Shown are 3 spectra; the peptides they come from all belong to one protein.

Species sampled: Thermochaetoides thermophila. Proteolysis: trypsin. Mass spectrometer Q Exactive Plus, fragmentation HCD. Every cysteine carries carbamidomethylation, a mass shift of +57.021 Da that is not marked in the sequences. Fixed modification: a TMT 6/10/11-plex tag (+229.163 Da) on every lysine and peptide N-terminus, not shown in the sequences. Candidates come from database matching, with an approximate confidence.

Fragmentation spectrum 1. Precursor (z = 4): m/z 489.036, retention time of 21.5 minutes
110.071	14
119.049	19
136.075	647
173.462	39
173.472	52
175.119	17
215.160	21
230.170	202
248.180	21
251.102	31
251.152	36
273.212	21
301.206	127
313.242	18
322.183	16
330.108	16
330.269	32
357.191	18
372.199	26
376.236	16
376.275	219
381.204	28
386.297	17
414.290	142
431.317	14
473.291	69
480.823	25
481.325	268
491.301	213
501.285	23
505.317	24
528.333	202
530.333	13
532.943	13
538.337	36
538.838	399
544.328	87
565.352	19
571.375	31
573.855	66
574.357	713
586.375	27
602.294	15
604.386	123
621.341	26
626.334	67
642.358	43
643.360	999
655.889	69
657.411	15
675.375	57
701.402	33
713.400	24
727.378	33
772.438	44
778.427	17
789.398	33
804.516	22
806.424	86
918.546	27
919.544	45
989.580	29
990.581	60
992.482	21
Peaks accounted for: 376.275 = y1 +K, 491.301 = y2 +D, 604.386 = y3 +L, 481.325 = y4++ +K, 538.838 = y5++ +D, 574.357 = y6++ +A, 655.889 = y7++ +Y, 713.400 = y8++ +D, 301.206 = b1 +A, 414.290 = b2 +L, 528.333 = b3 +N, 643.360 = b4 +D, 806.424 = b5 +Y, 992.482 = b7 +AD, 675.375 = b8++ +K, 473.291 = y2-H2O, 586.375 = y3-H2O, 565.352 = y6-H2O++, 626.334 = b4-NH3, 789.398 = b5-NH3, 273.212 = a1, 386.297 = a2, 778.427 = a5, 544.328 = int(ADK), 657.411 = int(ADKL), 701.402 = int(DKLD), 136.075 = Imm-Y, 230.170 = intact tag
Putative peptide: ALNDYADKLDK
Reliability: 99%

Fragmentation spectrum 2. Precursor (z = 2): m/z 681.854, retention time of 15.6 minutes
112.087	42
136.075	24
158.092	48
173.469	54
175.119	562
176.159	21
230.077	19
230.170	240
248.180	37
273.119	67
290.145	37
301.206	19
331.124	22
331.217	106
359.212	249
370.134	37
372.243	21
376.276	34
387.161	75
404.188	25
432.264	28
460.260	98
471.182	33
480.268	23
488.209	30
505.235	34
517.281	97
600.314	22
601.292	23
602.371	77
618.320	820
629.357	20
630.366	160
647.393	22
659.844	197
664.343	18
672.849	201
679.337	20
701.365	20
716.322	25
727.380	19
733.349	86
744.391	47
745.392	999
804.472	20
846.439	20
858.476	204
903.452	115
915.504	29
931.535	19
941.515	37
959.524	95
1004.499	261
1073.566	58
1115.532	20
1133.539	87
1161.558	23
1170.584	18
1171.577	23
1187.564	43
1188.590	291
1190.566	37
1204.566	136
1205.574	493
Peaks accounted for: 175.119 = y1 +R, 290.145 = y2 +D, 404.188 = y3 +N, 505.235 = y4 +T, 618.320 = y5 +L, 733.349 = y6 +D, 903.452 = y8 +GI, 1004.499 = y9 +T, 359.212 = b1 +E, 460.260 = b2 +T, 517.281 = b3 +G, 630.366 = b4 +I, 745.392 = b5 +D, 858.476 = b6 +L, 959.524 = b7 +T, 1073.566 = b8 +N, 1188.590 = b9 +D, 158.092 = y1-NH3, 273.119 = y2-NH3, 387.161 = y3-NH3, 488.209 = y4-NH3, 600.314 = y5-H2O, 601.292 = y5-NH3, 716.322 = y6-NH3, 727.380 = b5-H2O, 941.515 = b7-H2O, 1170.584 = b9-H2O, 1171.577 = b9-NH3, 331.217 = a1, 432.264 = a2, 602.371 = a4, 931.535 = a7, 672.849 = precursor-H2O++, 230.077 = int(ND), 331.124 = int(TND), 112.087 = Imm-R-NH3, 230.170 = intact tag
Putative peptide: ETGIDLTNDR
Reliability: 99%

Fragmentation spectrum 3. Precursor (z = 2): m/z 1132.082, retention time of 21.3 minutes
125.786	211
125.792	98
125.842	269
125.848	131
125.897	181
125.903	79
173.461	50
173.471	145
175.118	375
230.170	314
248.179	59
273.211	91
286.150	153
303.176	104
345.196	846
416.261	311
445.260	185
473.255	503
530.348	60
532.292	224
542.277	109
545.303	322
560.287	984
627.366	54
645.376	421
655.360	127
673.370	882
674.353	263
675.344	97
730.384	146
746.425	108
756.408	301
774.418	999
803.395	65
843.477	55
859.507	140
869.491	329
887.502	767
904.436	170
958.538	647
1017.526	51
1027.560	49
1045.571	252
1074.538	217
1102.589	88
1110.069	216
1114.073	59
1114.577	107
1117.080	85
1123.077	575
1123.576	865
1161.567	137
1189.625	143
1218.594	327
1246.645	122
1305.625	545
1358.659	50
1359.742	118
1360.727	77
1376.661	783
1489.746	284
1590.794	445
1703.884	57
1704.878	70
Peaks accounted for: 175.118 = y1 +R, 303.176 = y2 +Q, 416.261 = y3 +I, 545.303 = y4 +E, 803.395 = y6 +EE, 904.436 = y7 +T, 1017.526 = y8 +L, 1074.538 = y9 +G, 1161.567 = y10 +S, 1218.594 = y11 +G, 1305.625 = y12 +S, 1376.661 = y13 +A, 1489.746 = y14 +I, 1590.794 = y15 +T, 1703.884 = y16 +I, 345.196 = b1 +D, 473.255 = b2 +Q, 560.287 = b3 +S, 673.370 = b4 +I, 774.418 = b5 +T, 887.502 = b6 +I, 958.538 = b7 +A, 1045.571 = b8 +S, 1102.589 = b9 +G, 1189.625 = b10 +S, 1246.645 = b11 +G, 286.150 = y2-NH3, 1358.659 = y13-H2O, 542.277 = b3-H2O, 655.360 = b4-H2O, 756.408 = b5-H2O, 869.491 = b6-H2O, 1027.560 = b8-H2O, 445.260 = a2, 532.292 = a3, 645.376 = a4, 746.425 = a5, 859.507 = a6, 1123.077 = precursor-H2O++, 1123.576 = precursor-NH3++, 230.170 = intact tag, 1704.878 = y16 iso1
Putative peptide: DQSITIASGSGLTEEEIQR
Reliability: 99%

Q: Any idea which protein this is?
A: Iron-sulfur cluster biogenesis chaperone, mitochondrial (CTHT_0033740, G0S5V3, Chaetomium thermophilum).

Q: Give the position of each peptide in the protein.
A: ETGIDLTNDR (281-290), DQSITIASGSGLTEEEIQR (530-548), ALNDYADKLDK (583-593).

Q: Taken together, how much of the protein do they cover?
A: They cover 6% of the protein, 40 of its 663 residues.